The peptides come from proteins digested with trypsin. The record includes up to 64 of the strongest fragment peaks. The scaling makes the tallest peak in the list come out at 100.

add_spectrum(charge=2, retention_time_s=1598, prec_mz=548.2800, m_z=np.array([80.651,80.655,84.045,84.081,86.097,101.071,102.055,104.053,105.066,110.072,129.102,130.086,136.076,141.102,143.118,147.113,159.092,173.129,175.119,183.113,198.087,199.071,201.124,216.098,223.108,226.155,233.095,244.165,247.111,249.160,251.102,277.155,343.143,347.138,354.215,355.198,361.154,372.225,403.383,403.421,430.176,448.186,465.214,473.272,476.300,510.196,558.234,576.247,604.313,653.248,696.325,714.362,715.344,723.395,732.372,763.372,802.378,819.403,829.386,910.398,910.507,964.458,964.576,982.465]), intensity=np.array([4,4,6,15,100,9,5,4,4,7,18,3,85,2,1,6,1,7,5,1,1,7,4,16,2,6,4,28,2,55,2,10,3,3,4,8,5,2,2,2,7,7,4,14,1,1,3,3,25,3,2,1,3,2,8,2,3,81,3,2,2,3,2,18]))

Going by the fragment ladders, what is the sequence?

A neutral mass of 1094.545 Da follows from the precursor at m/z 548.2800 with charge 2+.

y series, read from the C-terminus, beginning at water plus a proton (19.018):
y1 147.113: +128.095 = K
y2 244.165: +97.052 = P
y3 372.225: +128.060 = Q
y4 473.272: +101.047 = T
y5 604.313: +131.041 = M
y6 732.372: +128.059 = Q
y7 819.403: +87.031 = S
y8 982.465: +163.062 = Y
Going from the last y ion to the whole peptide (MH+): 113.09 = L/I

The peptide matched here is IYSQMTQPK; its mass is calculated as 1094.543 Da. These steps cannot tell L from I.

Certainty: 99%
Ions assigned: [(147.11, "y1"), (244.17, "y2"), (372.23, "y3"), (473.27, "y4"), (604.31, "y5"), (732.37, "y6"), (819.40, "y7"), (982.47, "y8"), (277.16, "b2"), (129.10, "y1-H2O"), (130.09, "y1-NH3"), (226.16, "y2-H2O"), (354.22, "y3-H2O"), (355.20, "y3-NH3"), (714.36, "y6-H2O"), (715.34, "y6-NH3"), (802.38, "y7-NH3"), (964.46, "y8-H2O"), (249.16, "a2"), (198.09, "internal-SQ-H2O"), (216.10, "internal-SQ"), (223.11, "internal-YS-CO"), (233.10, "internal-MT"), (251.10, "internal-YS"), (343.14, "internal-QMT-H2O"), (347.14, "internal-SQM"), (361.15, "internal-QMT"), (448.19, "internal-SQMT"), (84.05, "Imm-Q-NH3"), (84.08, "Imm-K-NH3"), (86.10, "Imm-L/I"), (101.07, "Imm-Q"), (104.05, "Imm-M"), (136.08, "Imm-Y")]